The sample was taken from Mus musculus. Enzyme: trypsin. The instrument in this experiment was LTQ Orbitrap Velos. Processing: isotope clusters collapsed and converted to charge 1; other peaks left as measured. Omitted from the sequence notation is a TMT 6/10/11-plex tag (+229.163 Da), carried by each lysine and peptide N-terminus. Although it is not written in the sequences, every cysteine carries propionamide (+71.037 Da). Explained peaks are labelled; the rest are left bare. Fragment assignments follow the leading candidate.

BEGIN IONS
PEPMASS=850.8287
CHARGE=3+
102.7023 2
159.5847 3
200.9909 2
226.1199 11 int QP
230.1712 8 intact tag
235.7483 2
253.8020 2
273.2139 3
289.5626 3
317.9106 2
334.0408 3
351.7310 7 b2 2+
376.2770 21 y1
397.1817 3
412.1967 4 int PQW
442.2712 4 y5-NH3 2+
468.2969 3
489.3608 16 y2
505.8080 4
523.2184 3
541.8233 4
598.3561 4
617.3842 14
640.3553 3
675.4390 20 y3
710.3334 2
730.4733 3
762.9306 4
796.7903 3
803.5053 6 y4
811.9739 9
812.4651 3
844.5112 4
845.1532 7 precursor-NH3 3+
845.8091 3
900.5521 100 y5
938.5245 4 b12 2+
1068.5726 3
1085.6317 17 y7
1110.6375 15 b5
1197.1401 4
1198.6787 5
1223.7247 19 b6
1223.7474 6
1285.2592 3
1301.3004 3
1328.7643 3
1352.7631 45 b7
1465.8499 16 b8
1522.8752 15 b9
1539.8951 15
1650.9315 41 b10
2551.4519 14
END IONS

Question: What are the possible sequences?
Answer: KDNFFIELGQPQWLK, 0.99

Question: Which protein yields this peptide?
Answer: Sodium/calcium exchanger 2 (Slc8a2, Q8K596), residues 604 to 618; number of other genes with the same peptide: 1.

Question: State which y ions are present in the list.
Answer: y1, y2, y3, y4, y5 and y7.

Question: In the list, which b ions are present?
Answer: b2, b5, b6, b7, b8, b9, b10 and b12.